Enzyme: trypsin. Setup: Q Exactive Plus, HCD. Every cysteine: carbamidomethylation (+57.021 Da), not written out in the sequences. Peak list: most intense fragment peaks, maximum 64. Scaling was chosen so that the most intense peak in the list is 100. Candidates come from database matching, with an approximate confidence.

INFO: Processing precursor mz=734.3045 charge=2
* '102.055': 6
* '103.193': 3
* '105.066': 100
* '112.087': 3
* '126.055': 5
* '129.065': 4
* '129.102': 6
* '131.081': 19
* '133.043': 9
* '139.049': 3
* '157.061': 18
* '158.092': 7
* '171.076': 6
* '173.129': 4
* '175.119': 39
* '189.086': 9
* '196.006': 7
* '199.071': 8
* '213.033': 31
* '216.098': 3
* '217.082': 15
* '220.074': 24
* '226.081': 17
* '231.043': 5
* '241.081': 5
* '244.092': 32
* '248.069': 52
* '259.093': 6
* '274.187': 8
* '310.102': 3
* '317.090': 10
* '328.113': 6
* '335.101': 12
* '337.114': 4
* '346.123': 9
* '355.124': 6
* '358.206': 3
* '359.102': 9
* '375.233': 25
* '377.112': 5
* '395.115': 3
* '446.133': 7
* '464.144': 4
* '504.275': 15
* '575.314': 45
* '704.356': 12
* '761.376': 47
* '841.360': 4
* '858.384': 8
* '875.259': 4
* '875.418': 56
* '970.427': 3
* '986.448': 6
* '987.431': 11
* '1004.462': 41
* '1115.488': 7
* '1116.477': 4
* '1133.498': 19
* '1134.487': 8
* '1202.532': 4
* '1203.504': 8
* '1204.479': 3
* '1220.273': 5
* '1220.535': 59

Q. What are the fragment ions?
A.
175.119  y(1) +R
274.187  y(2) +V
375.233  y(3) +T
504.275  y(4) +E
575.314  y(5) +A
704.356  y(6) +E
761.376  y(7) +G
875.418  y(8) +N
1004.462  y(9) +E
1133.498  y(10) +E
1220.535  y(11) +S
248.069  b(2) +SC
335.101  b(3) +S
464.144  b(4) +E
158.092  y(1)-NH3
358.206  y(3)-NH3
986.448  y(9)-H2O
987.431  y(9)-NH3
1115.488  y(10)-H2O
1116.477  y(10)-NH3
1202.532  y(11)-H2O
1203.504  y(11)-NH3
317.090  b(3)-H2O
446.133  b(4)-H2O
220.074  a(2)
189.086  SE-CO internal
199.071  SE-H2O internal
216.098  EN-CO internal
217.082  SE internal
226.081  EN-H2O internal
241.081  EE-H2O internal
244.092  EN internal
259.093  EE internal
328.113  SEE-H2O internal
346.123  SEE internal
359.102  CSE-H2O internal
377.112  CSE internal
102.055  imm(E)
112.087  imm(R-NH3)
133.043  imm(C(cam))

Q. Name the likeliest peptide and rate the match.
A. SCSEENGEAETVR (confidence 99%)

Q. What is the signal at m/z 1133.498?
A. For m/z 1133.498, the assignment is y(10): the last 10 residues (EENGEAETVR), charge 1+.